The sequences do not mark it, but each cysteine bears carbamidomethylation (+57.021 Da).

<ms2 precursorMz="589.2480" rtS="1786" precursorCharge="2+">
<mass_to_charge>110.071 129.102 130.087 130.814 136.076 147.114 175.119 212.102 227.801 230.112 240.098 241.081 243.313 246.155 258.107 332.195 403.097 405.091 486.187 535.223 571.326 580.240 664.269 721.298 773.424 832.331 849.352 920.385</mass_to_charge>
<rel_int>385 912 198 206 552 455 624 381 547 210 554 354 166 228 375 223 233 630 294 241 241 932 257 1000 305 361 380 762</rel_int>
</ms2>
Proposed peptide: QEAQGECEAR [0.99]
Molecular formula: C44H72N16O20S
Monoisotopic mass: 1176.4830 Da
Mass error: -1.3 ppm
Matched intensity: 52%
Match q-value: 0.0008
Protein's organism: Mus musculus
Precursor neutral mass: 1176.481 Da
Fragment assignments:
175.119  y1
230.112  a2
240.098  b2-H2O
241.081  b2-NH3
246.155  y2
258.107  b2
535.223  y4
580.240  precursor-H2O++
664.269  y5
721.298  y6
832.331  y7-NH3
849.352  y7
920.385  y8

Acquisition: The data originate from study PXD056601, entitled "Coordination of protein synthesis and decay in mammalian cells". Sample: Mus musculus. The study asks how changes in global protein synthesis rates alter protein degradation and dilution rates in mammalian cells. It combines live-cell imaging and modelling with label-free proteomics of mouse fibroblasts (NIH/3T3) and mouse embryonic stem cells (CGR8) treated with cycloheximide or DMSO vehicle. The proteins underwent trypsin digestion. The mass spectrometer used was Orbitrap Exploris 480, with HCD as the fragmentation method.